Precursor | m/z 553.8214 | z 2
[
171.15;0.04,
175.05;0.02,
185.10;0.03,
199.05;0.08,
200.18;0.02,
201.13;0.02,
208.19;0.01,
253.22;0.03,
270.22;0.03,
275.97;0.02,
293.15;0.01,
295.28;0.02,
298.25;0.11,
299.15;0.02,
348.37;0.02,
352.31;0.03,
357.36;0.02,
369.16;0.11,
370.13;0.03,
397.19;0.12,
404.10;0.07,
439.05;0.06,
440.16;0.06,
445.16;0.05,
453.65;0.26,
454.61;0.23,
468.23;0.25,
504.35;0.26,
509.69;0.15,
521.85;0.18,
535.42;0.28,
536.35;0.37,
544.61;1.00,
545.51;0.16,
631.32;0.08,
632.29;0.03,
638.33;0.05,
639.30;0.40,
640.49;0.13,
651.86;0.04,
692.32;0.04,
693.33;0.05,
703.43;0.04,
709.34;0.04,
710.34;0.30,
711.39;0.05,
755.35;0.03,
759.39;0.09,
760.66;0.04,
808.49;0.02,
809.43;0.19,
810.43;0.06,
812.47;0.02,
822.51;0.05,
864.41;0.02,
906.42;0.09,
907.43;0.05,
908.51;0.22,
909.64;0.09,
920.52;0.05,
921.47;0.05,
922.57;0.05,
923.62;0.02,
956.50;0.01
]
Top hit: VVVVAGETGSGK(+4.03) (0.99)
Modified residues: a SILAC label on K12
Molecular formula: C47H79[2H]4N13O17
Theoretical neutral mass: 1105.6281 Da
Explained intensity: 57%
Cleavages seen: 9 of 11
Source protein: ATP-dependent RNA helicase DHX29 (DHX29, Q7Z478)
Protein positions: 590-601
Protein's organism: Homo sapiens
Ions assigned: precursor-H2O++ 544.61 | y7 639.30 | y8 710.34 | y11++ 504.35 | b5 468.23 | y10 908.51 | y9 809.43 | y7 iso1 640.49 | b4 397.19 | a4 369.16 | b3 298.25 | y10 iso1 909.64 | b2 199.05 | y9 iso1 810.43 | a5 440.16 | y8 iso1 711.39 | y8-NH3 693.33 | y8-H2O 692.32 | a2 171.15 | y4 352.31 | a3 270.22 | b8 755.35 | y3 295.28 | b9 812.47 | b11 956.50 | y2 208.19

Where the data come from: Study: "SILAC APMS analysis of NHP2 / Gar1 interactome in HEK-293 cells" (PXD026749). This sample is of Homo sapiens origin. Triple SILAC (K0R0 control, K4R6 GFP-NHP2, K8R10 GFP-GAR1) HEK293 Flp-In T-REx cells; GFP-Trap IP, pooled beads, SDS elution, SDS-PAGE, 10 gel slices, in-gel trypsin digestion; nanoLC-MS/MS on LTQ Orbitrap Elite with CID ion-trap MS/MS. Conditions of this sample: strain: HEK293 Flp-In T-REx; material: GFP-Trap immunoprecipitate from whole-cell extract; treatment: doxycycline induction of GFP-tagged bait; time: 3 h induction; extract: SDS-PAGE gel slices, in-gel trypsin digest; mixed silac conditions: parental control cells (light), GFP-NHP2 (medium), GFP-GAR1 (heavy). The proteins were cleaved with trypsin. Measured on LTQ Orbitrap Elite. Fragment masses are of low resolution, good to about 0.5 m/z.